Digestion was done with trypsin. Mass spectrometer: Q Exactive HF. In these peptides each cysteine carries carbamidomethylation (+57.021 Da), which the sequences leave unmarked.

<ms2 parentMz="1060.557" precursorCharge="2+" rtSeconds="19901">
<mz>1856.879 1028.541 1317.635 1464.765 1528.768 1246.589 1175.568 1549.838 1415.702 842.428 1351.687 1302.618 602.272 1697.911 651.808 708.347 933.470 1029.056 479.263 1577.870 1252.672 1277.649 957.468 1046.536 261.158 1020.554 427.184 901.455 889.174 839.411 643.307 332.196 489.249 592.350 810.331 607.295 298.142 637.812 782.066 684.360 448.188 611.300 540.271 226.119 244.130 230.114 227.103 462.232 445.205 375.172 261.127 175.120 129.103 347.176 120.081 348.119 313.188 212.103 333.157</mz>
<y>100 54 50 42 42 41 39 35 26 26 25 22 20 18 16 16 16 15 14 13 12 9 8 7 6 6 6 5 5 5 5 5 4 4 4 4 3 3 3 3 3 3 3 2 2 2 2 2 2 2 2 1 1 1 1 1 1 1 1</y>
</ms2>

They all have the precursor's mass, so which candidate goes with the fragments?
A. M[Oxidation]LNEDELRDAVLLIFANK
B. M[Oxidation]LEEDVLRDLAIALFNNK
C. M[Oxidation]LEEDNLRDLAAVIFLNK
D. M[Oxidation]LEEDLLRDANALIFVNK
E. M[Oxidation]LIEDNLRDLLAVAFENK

M[Oxidation]LNEDELRDAVLLIFANK, listed as A.

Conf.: high, 99%
Ion assignments: 261.158 y(2); 332.196 y(3); 479.263 y(4); 592.350 y(5); 261.127 b(2); 375.172 b(3); 602.272 b(10) 2+; 1302.618 b(11); 651.808 b(11) 2+; 1415.702 b(12); 708.347 b(12) 2+; 1528.768 b(13); 129.103 y(1)-H2O; 244.130 y(2)-NH3; 462.232 y(4)-NH3; 1351.687 b(12)-CH4SO; 1577.870 b(14)-CH4SO; 347.176 a(3); 333.157 FAN internal; 120.081 imm F